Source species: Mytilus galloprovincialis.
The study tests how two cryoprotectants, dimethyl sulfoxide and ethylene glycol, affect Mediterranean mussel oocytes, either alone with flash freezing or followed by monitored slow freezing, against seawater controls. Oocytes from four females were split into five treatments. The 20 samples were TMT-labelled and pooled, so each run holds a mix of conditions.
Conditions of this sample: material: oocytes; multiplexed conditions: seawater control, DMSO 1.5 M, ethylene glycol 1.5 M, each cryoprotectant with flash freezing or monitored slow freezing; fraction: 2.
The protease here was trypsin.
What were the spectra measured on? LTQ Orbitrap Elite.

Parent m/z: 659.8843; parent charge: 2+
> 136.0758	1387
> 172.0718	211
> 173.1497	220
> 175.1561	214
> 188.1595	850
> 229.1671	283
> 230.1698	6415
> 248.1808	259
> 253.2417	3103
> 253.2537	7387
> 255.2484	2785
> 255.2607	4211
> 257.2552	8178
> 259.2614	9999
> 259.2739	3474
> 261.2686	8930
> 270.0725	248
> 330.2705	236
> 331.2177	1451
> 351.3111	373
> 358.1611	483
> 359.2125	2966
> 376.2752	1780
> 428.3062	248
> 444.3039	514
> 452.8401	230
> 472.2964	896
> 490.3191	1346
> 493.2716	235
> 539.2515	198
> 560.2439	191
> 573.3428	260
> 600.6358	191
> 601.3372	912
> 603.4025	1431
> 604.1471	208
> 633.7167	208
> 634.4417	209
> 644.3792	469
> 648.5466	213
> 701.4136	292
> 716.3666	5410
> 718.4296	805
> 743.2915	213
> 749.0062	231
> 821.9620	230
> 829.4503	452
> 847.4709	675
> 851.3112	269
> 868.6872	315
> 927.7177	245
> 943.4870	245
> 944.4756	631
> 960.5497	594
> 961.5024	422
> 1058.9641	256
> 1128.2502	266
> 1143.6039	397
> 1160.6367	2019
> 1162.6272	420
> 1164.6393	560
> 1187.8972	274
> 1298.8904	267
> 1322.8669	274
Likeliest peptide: [+229.1629]-EIEDINK[+229.1629] - good
PTMs: a TMT 6/10/11-plex tag on the N-terminus and a TMT 6/10/11-plex tag on K7; Formula: C52[13C]8H101N11[15N]2O19; Monoisotopic mass: 1317.7546 Da; Error: -0.4 ppm; Intensity explained: 30%; Cleavages seen: 6 of 6; Measured neutral mass: 1317.754 Da; Residues the ladder does not order: none
Assignments: tag ion (230.1698), b4 (716.3666), b1 (359.2125), y1 (376.2752), a1 (331.2177), y3 (603.4025), y2 (490.3191), b3 (601.3372), b2 (472.2964), y4 (718.4296), y5 (847.4709), y6 (960.5497), a2 (444.3039), IED internal (358.1611), b5 (829.4503), a3 (573.3428), b6 (943.4870)